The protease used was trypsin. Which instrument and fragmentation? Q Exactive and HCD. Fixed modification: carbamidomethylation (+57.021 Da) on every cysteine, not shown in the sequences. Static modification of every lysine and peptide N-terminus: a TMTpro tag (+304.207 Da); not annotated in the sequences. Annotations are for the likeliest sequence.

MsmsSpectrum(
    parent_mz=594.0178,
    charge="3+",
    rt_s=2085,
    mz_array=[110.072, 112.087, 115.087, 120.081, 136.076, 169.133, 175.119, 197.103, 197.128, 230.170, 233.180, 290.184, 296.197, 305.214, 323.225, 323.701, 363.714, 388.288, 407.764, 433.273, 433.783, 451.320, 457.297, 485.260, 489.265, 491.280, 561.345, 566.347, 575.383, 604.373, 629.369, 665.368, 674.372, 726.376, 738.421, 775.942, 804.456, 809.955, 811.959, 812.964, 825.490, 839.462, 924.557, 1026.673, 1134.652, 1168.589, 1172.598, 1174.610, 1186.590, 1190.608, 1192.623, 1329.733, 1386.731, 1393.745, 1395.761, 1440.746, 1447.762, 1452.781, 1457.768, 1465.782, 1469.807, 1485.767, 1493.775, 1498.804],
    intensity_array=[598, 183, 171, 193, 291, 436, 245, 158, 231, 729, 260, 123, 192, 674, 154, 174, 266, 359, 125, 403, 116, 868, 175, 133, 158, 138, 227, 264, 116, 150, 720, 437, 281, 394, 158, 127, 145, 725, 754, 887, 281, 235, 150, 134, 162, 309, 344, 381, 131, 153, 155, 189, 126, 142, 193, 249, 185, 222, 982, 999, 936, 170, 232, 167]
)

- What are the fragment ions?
  451.320 y1; 629.369 b3-NH3; 305.214 tag ion; 665.368 b9²⁺; 433.273 b1; 726.376 y3; 825.490 b5-NH3; 363.714 b4-NH3²⁺; 566.347 y2; 839.462 y4; 296.197 internal PVV; 1329.733 b9; 112.087 imm(R-NH3); 323.701 b3²⁺; 1134.652 y7; 924.557 b6-NH3

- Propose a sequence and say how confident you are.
  1. QGRPVVICDK | near certain

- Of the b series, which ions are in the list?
  b1, b3 and b9.